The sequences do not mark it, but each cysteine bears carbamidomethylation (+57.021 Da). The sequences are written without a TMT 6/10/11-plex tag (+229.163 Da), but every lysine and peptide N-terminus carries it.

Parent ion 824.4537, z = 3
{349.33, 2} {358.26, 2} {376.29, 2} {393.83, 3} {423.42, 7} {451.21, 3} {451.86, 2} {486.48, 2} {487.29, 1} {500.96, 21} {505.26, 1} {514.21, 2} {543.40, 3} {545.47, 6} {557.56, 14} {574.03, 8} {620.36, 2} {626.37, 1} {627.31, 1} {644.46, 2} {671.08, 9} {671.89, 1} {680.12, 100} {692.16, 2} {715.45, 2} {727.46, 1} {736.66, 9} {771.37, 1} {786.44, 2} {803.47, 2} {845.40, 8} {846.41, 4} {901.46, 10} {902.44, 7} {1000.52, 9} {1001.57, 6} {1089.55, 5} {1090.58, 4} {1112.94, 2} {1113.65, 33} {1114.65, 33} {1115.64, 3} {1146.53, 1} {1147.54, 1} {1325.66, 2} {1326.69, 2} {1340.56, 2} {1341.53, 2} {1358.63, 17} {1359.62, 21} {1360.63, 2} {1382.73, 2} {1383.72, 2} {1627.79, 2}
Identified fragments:
505.26 → y(2) +EK
620.36 → y(3) +D
845.40 → y(5) +PQ
423.42 → y(5)++
1089.55 → y(7) +PF
545.47 → y(7)++
1146.53 → y(8) +G
574.03 → y(8)++
1358.63 → y(10) +PD
680.12 → y(10)++
736.66 → y(11)++ +L
543.40 → b(3) +TVL
715.45 → b(5) +TA
786.44 → b(6) +A
393.83 → b(6)++
901.46 → b(7) +D
451.21 → b(7)++
1000.52 → b(8) +V
500.96 → b(8)++
1113.65 → b(9) +L
557.56 → b(9)++
1325.66 → b(11) +PD
1382.73 → b(12) +G
1340.56 → y(10)-H2O
671.08 → y(10)-H2O++
846.41 → y(5) M+1
902.44 → b(7) M+1
1001.57 → b(8) M+1
1090.58 → y(7) M+1
1147.54 → y(8) M+1
1341.53 → y(10)-H2O M+1
Leading candidate: TVLTAADVLPDGPFPQDEK (99%)
Molecular formula: C106[13C]8H181N23[15N]2O35
Calculated monoisotopic mass: 2470.3361 Da
Error: +1.3 ppm
Explained intensity: 77%
Cleavages seen: 11 of 18
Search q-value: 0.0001
Protein match: Coiled-coil domain-containing protein 134 (CCDC134, Q9H6E4)
Precursor neutral mass: 2470.339 Da

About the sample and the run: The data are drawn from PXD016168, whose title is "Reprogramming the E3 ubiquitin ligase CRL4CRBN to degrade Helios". The sample was obtained from Homo sapiens. Recorded for this sample: run type: fraction series; strain: Jurkat; material: cells; health: T-cell acute lymphoblastic leukemia cell line; time: 4 hours; tmt channels: vehicle (DMSO) x3, ALV1 1 µM, ALV2 1 µM; fraction: 6. Proteins were subjected to digestion with trypsin. Note that the data were acquired on Orbitrap Fusion Lumos with CID fragmentation. Fragment tolerance: 0.5 m/z.